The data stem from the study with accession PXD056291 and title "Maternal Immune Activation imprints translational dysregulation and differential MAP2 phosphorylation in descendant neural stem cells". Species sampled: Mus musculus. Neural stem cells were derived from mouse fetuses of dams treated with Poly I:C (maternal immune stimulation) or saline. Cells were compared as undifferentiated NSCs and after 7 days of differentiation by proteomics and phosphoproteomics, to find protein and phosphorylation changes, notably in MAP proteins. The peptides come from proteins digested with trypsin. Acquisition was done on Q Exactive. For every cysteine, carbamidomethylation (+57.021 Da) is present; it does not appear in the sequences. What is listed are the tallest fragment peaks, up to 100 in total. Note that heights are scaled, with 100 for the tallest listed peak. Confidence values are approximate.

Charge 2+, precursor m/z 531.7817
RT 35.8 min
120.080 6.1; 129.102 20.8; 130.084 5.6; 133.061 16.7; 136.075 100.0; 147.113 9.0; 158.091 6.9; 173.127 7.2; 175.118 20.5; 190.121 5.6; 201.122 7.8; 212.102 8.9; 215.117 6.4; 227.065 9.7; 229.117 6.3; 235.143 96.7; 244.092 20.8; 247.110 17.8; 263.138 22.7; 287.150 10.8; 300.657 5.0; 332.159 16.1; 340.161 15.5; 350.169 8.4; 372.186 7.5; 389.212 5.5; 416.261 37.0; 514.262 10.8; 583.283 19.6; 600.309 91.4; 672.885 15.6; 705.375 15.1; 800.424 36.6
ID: YVSLPNQNK
Match confidence: almost certain
Mods: none
Chemical formula: C47H75N13O15
Theoretical neutral mass: 1061.5506 Da
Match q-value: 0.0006
Residues whose order the peaks leave open: Y1-V2, P5-N6, Q7-N8
What each peak is:
147.11 y1
389.21 y3
600.31 y5
300.66 y5^2+
800.42 y7
263.14 b2
350.17 b3
129.10 y1-H2O
130.08 y1-NH3
372.19 y3-NH3
583.28 y5-NH3
332.16 b3-H2O
235.14 a2
173.13 internal SL-CO
201.12 internal SL
212.10 internal PN
340.16 internal PNQ
136.08 imm(Y)